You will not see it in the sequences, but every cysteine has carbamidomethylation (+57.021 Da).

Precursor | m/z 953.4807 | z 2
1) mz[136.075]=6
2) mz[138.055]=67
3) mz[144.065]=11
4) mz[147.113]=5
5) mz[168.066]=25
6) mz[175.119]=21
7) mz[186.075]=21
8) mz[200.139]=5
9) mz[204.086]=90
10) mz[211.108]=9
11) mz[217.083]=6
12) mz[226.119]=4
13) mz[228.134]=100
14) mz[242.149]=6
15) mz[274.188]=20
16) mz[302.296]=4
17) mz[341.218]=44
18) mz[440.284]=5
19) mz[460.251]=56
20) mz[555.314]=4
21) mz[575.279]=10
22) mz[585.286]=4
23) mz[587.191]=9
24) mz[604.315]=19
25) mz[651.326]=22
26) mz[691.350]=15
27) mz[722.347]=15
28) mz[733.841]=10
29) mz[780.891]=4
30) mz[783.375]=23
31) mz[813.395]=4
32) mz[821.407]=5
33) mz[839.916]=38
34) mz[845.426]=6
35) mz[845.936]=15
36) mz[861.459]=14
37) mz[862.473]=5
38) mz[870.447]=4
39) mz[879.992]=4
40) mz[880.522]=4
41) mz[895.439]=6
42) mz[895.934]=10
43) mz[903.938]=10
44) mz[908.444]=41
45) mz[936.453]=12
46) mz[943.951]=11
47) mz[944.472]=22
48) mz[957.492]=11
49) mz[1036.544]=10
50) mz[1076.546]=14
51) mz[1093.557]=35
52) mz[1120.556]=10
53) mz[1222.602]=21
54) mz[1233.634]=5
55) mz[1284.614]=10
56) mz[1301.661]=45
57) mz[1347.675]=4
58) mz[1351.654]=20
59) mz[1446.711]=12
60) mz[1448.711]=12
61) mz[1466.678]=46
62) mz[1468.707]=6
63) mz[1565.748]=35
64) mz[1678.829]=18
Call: TDIQTNLYSHSIGDTIK, good
PTMs: none | Molecular formula: C82H132N22O30 | Monoisotopic mass: 1904.9480 Da | Precursor mass error: -0.6 ppm | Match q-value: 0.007 | Measured neutral mass: 1904.947 Da | Residues the ladder does not order: T1-D2, I3-Q4, H10-I16
Fragment assignments:
136.075	immonium Y
147.113	y1
217.083	b2
845.426	y15^2+
870.447	y8
944.472	p-H2O^2+
957.492	y9
1120.556	y10
1233.634	y11
1347.675	y12
1448.711	y13

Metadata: Proteins were digested with trypsin.